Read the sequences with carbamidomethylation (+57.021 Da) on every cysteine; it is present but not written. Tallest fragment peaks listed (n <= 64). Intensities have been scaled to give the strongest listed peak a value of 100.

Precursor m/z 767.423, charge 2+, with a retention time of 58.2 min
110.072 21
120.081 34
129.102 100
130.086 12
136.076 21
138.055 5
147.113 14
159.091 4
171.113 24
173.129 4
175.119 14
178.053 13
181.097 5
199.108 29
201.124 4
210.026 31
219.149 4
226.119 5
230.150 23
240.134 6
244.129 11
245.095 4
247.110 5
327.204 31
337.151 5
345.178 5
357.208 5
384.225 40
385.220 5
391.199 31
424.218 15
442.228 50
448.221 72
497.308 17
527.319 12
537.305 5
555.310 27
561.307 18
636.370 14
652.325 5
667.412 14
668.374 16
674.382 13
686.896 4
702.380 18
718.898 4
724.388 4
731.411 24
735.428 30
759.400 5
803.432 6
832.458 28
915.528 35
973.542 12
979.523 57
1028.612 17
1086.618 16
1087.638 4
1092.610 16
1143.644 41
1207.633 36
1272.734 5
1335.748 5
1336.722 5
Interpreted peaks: 147.11 y1 +K, 391.20 y3 +PM[Oxidation], 448.22 y4 +G, 561.31 y5 +I, 674.38 y6 +L, 731.41 y7 +G, 832.46 y8 +T, 979.52 y9 +F, 1092.61 y10 +I, 1207.63 y11 +D, 1335.75 y12 +K, 668.37 y12(2+), 718.90 y13(2+) +T, 199.11 b2 +PT, 327.20 b3 +K, 442.23 b4 +D, 555.31 b5 +I, 702.38 b6 +F, 803.43 b7 +T, 973.54 b9 +GL, 1086.62 b10 +I, 1143.64 b11 +G, 129.10 y1-H2O, 130.09 y1-NH3, 230.15 y2-CH4SO, 384.23 y4-CH4SO, 497.31 y5-CH4SO, 667.41 y7-CH4SO, 915.53 y9-CH4SO, 1028.61 y10-CH4SO, 636.37 y12-CH4SO(2+), 686.90 y13-CH4SO(2+), 181.10 b2-H2O, 424.22 b4-H2O, 537.31 b5-H2O, 171.11 a2, 527.32 a5, 244.13 internal KD, 245.10 internal PM[Oxidation], 345.18 internal TKD, 120.08 immonium F
Candidate sequences:
* PTKDIFTGLIGPM[Oxidation]K: fairly high, 95%
Chemical formula: C70H116N16O20S | Calculated mass: 1532.8273 Da | Explained intensity: 82% | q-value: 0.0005 | Species: Homo sapiens | Measured neutral mass: 1532.831 Da

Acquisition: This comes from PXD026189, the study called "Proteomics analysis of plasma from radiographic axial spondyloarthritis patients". The sample was prepared from Homo sapiens. Sample details: material: depleted plasma; treatment: adalimumab; clinical group: axial spondyloarthritis, non-responder. Proteins were proteolysed with trypsin. Acquired on Q Exactive HF.